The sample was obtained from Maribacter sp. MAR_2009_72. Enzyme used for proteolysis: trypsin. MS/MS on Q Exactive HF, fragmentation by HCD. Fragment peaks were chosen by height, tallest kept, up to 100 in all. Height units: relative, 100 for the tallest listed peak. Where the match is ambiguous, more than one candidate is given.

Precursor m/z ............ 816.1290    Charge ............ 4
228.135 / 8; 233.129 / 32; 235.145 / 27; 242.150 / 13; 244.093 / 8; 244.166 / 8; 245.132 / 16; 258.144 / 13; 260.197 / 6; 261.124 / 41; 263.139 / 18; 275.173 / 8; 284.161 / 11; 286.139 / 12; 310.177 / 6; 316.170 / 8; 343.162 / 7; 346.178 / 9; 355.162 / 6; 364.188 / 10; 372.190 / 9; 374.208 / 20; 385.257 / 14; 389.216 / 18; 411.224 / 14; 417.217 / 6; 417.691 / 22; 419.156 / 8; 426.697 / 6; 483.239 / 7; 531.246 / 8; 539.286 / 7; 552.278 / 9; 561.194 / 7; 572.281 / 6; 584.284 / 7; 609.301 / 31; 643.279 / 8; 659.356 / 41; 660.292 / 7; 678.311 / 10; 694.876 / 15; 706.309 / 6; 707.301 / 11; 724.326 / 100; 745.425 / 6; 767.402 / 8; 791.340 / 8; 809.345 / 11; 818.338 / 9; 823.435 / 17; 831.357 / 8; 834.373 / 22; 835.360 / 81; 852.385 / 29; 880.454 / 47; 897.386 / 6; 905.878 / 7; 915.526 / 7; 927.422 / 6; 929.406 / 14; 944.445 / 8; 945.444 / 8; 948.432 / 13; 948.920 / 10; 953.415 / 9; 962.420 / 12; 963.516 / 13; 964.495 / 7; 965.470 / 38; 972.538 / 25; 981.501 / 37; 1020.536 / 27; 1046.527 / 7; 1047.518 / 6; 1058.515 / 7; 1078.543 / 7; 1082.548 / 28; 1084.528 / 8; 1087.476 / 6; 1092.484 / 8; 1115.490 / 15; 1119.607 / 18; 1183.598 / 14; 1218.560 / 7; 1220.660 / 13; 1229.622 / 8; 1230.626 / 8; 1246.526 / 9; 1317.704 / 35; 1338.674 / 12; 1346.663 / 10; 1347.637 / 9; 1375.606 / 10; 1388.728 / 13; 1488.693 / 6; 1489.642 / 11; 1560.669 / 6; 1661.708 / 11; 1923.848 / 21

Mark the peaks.
724.326 [y6] | 835.360 [y7-NH3] | 261.124 [PY internal] | 965.470 [y8] | 233.129 [PY-CO internal] | 609.301 [y5] | 852.385 [y7] | 235.145 [a2] | 1923.848 [b16] | 374.208 [IPY internal] | 263.139 [b2] | 389.216 [y3] | 245.132 [b2-H2O] | 258.144 [y2-NH3] | 242.150 [LQ internal] | 1338.674 [y11] | 962.420 [b16 2+] | 809.345 [b7] | 707.301 [y6-NH3] | 364.188 [b3] | 678.311 [b6] | 953.415 [b16-H2O 2+] | 346.178 [b3-H2O] | 1347.637 [y22-H2O 2+] | 552.278 [y4] | 372.190 [y3-NH3] | 275.173 [y2] | 244.093 [DQ internal] | 1092.484 [b18 2+] | 791.340 [b7-H2O] | 660.292 [b6-H2O] | 483.239 [y8 2+] | 1218.560 [y20-NH3 2+] | 1078.543 [y9] | 905.878 [b15 2+] | 417.217 [b4-H2O] | 426.697 [y7 2+]

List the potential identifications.
VYTADQMWNNEYTHGIPYILQN(+0.98)GYNQK - 0.99

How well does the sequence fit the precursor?
The mass error is -0.1 ppm, as the calculated m/z is 816.1291.

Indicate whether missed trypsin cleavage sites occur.
No site was missed.

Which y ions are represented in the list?
y2, y3, y4, y5, y6, y7, y8, y9 and y11.

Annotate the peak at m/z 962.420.
m/z 962.420 is due to b16 2+, that is, the first 16 residues (VYTADQMWNNEYTHGI), charge 2+.